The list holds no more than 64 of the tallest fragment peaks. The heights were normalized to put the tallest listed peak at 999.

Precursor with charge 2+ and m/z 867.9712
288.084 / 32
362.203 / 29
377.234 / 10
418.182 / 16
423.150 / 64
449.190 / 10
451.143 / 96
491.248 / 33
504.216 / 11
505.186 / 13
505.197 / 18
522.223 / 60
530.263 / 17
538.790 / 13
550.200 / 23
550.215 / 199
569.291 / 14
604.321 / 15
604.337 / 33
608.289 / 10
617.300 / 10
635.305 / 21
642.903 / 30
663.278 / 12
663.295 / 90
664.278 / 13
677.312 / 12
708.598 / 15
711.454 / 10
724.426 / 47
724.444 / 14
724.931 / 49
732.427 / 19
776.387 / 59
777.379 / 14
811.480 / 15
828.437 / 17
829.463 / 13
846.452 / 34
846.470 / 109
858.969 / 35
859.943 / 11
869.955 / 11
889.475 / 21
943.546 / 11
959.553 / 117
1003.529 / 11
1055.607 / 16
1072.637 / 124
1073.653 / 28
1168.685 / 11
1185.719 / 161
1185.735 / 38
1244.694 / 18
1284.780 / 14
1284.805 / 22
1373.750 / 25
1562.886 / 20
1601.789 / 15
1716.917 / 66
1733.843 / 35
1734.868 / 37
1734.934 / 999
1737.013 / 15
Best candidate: DGDYVILLNKIETNK [99%]
Modified residues: none | Calculated monoisotopic mass: 1733.9200 Da | Bond coverage: 11 of 14 | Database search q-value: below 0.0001 | Observed mass: 1733.928 Da
Marked peaks:
  362.203 y3
  491.248 y4
  604.337 y5
  732.427 y6
  846.470 y7
  959.553 y8
  1072.637 y9
  1185.719 y10
  1284.780 y11
  642.903 y11^2
  724.426 y12^2
  1562.886 y13
  288.084 b3
  451.143 b4
  550.215 b5
  663.295 b6
  776.387 b7
  889.475 b8
  1003.529 b9
  1244.694 b11
  1373.750 b12
  1055.607 y9-NH3
  1168.685 y10-NH3
  423.150 a4
  522.223 a5
  635.305 a6
  858.969 prec-H2O^2
  1734.934 prec
  724.931 y12^2 iso1

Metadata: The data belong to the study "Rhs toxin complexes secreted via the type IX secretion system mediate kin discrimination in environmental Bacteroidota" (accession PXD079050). The sample was taken from Chryseobacterium nematophagum. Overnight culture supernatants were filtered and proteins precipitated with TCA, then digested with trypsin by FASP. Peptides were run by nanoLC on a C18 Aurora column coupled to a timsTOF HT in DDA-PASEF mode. For digestion, trypsin was used. The instrument used was timsTOF HT.